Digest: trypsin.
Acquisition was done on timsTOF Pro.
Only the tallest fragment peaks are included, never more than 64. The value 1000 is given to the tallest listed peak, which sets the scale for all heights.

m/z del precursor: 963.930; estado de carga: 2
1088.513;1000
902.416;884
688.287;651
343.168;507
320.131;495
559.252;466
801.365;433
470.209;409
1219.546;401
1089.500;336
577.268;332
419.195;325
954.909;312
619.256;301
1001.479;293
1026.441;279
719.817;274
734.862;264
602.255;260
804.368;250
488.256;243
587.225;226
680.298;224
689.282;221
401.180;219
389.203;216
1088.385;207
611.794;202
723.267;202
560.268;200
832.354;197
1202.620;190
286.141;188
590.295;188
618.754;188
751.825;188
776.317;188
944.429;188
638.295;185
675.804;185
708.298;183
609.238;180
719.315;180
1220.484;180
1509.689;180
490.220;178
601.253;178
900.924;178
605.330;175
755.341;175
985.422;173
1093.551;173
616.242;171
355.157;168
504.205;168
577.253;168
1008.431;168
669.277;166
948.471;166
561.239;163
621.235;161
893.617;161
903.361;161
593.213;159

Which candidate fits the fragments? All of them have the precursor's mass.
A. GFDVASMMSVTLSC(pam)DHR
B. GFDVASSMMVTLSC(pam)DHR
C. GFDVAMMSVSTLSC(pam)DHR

Option: A; peptide: GFDVASMMSVTLSC(pam)DHR.

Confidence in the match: secure
Fragment annotation: 601.253 [y4]; 688.287 [y5]; 801.365 [y6]; 902.416 [y7]; 1001.479 [y8]; 1088.513 [y9]; 1219.546 [y10]; 675.804 [y11++]; 719.315 [y12++]; 804.368 [y14++]; 419.195 [b4]; 490.220 [b5]; 577.268 [b6]; 708.298 [b7]; 401.180 [b4-H2O]; 559.252 [b6-H2O]; 954.909 [p-H2O++]; 286.141 [int DVA]; 719.817 [y12++ 13C]